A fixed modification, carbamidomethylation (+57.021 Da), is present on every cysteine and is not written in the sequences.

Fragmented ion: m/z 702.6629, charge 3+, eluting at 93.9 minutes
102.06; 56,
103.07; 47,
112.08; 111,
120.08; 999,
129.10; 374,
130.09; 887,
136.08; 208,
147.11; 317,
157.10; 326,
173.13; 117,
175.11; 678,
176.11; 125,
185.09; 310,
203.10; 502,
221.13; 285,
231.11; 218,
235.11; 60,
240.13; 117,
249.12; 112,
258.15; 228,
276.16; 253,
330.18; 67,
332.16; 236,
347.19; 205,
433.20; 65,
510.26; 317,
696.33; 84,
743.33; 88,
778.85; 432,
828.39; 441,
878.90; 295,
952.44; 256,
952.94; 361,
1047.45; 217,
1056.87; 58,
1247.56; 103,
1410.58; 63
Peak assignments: 147.11 is y(1) +K | 276.16 is y(2) +E | 347.19 is y(3) +A | 510.26 is y(4) +Y | 696.33 is y(6) +AD | 743.33 is y(12)++ | 778.85 is y(13)++ +A | 828.39 is y(14)++ +V | 878.90 is y(15)++ +T | 952.44 is y(16)++ +F | 203.10 is b(2) +TT | 129.10 is y(1)-H2O | 130.09 is y(1)-NH3 | 258.15 is y(2)-H2O | 185.09 is b(2)-H2O | 332.16 is b(3)-H2O | 433.20 is b(4)-H2O | 175.11 is a(2) | 221.13 is TF-CO internal | 231.11 is TF-H2O internal | 235.11 is YA internal | 249.12 is TF internal | 102.06 is immonium E | 120.08 is immonium F | 136.08 is immonium Y | 952.94 is y(16)++ 13C
Best candidate: TTFTVAQNERFDADYAEK (prob. 99%)
Chemical formula: C92H136N24O33; Precursor mass error: -1.6 ppm; Backbone bonds with an ion: 10 of 17; Observed mass: 2104.967 Da

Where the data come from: Taxonomy: Homo sapiens. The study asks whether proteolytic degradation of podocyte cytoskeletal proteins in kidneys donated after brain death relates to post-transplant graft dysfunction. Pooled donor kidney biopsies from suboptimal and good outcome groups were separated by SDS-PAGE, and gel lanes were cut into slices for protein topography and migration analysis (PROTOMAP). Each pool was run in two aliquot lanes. Conditions of this sample: run type: fraction series; material: kidney cortex biopsy, pooled; fraction: gel slice 17. Enzyme used for proteolysis: trypsin. The instrument used was Q Exactive HF.